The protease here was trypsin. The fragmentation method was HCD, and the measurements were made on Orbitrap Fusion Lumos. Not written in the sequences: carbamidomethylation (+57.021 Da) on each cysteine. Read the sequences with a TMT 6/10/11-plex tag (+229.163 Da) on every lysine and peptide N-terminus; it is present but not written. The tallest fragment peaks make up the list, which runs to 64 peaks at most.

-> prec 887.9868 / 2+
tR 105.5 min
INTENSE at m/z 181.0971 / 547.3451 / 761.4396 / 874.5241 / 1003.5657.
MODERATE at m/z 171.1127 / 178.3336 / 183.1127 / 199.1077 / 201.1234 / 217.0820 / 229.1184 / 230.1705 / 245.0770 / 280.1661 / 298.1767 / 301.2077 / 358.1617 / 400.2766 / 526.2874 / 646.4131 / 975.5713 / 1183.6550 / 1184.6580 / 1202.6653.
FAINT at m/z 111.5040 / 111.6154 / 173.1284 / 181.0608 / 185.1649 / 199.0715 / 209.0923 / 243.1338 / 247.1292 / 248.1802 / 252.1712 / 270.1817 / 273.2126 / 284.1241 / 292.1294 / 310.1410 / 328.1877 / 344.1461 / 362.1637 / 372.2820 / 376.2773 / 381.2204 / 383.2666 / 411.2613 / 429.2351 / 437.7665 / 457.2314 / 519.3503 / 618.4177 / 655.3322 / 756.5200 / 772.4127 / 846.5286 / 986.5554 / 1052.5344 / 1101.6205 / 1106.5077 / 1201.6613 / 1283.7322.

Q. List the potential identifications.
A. AVFVDLEPTVIDEV
Match confidence: firm

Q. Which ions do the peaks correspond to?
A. internal PT-CO = 171.1127; internal TV-CO = 173.1284; internal PT-H2O = 181.0971; internal TV-H2O = 183.1127; internal PT = 199.1077; internal TV = 201.1234; internal DE-CO = 217.0820; y2-H2O = 229.1184; tag ion = 230.1705; internal LE = 243.1338; internal DE = 245.0770; y2 = 247.1292; a1 = 273.2126; internal PTV-H2O = 280.1661; internal PTV = 298.1767; b1 = 301.2077; internal VDL = 328.1877; y3-H2O = 344.1461; internal DLE = 358.1617; a2 = 372.2820; b2 = 400.2766; internal PTVI = 411.2613; internal TVID = 429.2351; y4-H2O = 457.2314; a3 = 519.3503; internal PTVID = 526.2874; b3 = 547.3451; a4 = 618.4177; b4 = 646.4131; internal PTVIDE = 655.3322; b5 = 761.4396; y7 = 772.4127; a6 = 846.5286; b6 = 874.5241; a7 = 975.5713; b7 = 1003.5657; b9-H2O = 1183.6550; b9-H2O iso1 = 1184.6580; b9 = 1201.6613; b9 iso1 = 1202.6653

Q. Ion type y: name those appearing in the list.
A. y2 and y7.